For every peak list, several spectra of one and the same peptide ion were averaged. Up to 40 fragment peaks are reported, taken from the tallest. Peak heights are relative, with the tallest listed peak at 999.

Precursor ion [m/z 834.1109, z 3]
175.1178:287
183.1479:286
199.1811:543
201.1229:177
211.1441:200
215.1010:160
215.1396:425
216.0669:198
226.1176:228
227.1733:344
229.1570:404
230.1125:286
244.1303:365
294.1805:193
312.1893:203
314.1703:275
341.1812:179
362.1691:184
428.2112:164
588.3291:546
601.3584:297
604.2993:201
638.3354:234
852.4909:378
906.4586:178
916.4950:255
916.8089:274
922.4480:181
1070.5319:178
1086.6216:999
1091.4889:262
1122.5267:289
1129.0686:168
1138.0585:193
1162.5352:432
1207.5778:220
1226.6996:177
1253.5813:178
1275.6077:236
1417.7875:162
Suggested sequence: LLETEGIKEVLIAEEEHSAYVK
Confidence in the match: 0.60
Fragment assignments: 1091.4889: y9 | 1162.5352: y10 | 1275.6077: y11 | 227.1733: b2 | 199.1811: a2 | 314.1703: internal IAE

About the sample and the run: The material is from Escherichia coli. For these spectra the fragmentation method was HCD.